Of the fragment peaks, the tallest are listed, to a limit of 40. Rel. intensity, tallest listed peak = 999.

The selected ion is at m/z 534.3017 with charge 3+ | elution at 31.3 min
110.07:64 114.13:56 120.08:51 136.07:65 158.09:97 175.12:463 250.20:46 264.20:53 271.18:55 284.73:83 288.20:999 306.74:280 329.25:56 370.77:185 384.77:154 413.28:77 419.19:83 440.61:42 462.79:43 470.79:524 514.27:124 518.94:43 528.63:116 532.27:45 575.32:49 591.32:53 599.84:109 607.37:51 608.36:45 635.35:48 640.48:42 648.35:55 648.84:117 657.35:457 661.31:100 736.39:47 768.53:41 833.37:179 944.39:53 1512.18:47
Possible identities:
  IK[+28.0313]K[+28.0313]TIQGDEEDLR (prob. 85%)
Monoisotopic mass: 1599.8832 Da
Precursor error: +0.1 ppm
Protein match: Alpha-soluble NSF attachment protein (Napa, Q9DB05)
Location: 283-295
Taxon: Mus musculus
Neutral mass: 1599.883 Da
Order not fixed by the main ion series: I1-T4
Annotation: 175.12 y1, 288.20 y2, 532.27 y4, 661.31 y5, 833.37 y7, 264.20 b4(2+), 640.48 b5, 768.53 b6, 384.77 b6(2+), 413.28 b7(2+), 470.79 b8(2+), 599.84 b10(2+), 657.35 b11(2+), 158.09 y1-NH3, 271.18 y2-NH3, 944.39 y8-NH3, 591.32 b10-NH3(2+), 648.35 b11-H2O(2+), 648.84 b11-NH3(2+), 528.63 prec-NH3(3+)

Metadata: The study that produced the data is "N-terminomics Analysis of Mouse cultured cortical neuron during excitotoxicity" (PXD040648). Biological source: Mus musculus. RIPA lysates, acetone precipitation, reduction/alkylation, light/heavy formaldehyde dimethylation, 1:1 mixing, trypsin digestion, polyglycerol-aldehyde negative selection of N-terminal peptides (TAILS), SDB-RPS desalting, fractionation, LC-MS/MS on LTQ-Orbitrap. Proteolytic enzyme: trypsin. Instrument: LTQ Orbitrap, HCD.